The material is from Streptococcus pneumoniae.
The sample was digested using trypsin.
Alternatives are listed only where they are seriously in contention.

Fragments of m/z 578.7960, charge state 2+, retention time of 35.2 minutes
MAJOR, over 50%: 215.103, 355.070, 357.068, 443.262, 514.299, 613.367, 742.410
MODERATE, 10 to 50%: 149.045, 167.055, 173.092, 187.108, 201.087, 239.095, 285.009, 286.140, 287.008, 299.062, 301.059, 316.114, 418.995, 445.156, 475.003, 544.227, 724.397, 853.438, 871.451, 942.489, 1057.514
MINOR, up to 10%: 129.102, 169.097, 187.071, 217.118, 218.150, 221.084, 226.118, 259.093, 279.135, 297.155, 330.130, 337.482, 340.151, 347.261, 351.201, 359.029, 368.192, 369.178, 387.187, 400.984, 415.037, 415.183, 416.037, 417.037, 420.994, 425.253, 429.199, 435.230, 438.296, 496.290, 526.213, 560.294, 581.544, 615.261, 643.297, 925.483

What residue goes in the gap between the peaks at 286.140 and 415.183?
Delta = 129.043; match: glutamate (E) (residue mass 129.043).

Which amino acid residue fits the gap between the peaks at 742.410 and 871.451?
The residue matching the gap of 129.041 is glutamate (E), residue mass 129.043.

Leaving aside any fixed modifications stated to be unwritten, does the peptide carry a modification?
No reportable modification.

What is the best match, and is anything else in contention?
VDAEEVAPQAK
Reliability: 0.99

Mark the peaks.
218.150 y2, 443.262 y4, 514.299 y5, 613.367 y6, 742.410 y7, 871.451 y8, 942.489 y9, 1057.514 y10, 215.103 b2, 286.140 b3, 415.183 b4, 544.227 b5, 643.297 b6, 129.102 y1-H2O, 425.253 y4-H2O, 724.397 y7-H2O, 853.438 y8-H2O, 526.213 b5-H2O, 187.108 a2, 387.187 a4, 169.097 internal-AP, 173.092 internal-AE-CO, 187.071 internal-DA, 201.087 internal-AE, 226.118 internal-PQ, 259.093 internal-EE, 297.155 internal-APQ, 316.114 internal-DAE, 330.130 internal-AEE, 368.192 internal-APQA, 429.199 internal-AEEV, 445.156 internal-DAEE

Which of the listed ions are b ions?
b2, b3, b4, b5 and b6.

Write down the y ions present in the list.
y2, y4, y5, y6, y7, y8, y9 and y10.

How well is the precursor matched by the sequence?
The calculated m/z equals 578.7959; accordingly, the error equals +0.2 ppm.

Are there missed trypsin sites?
No.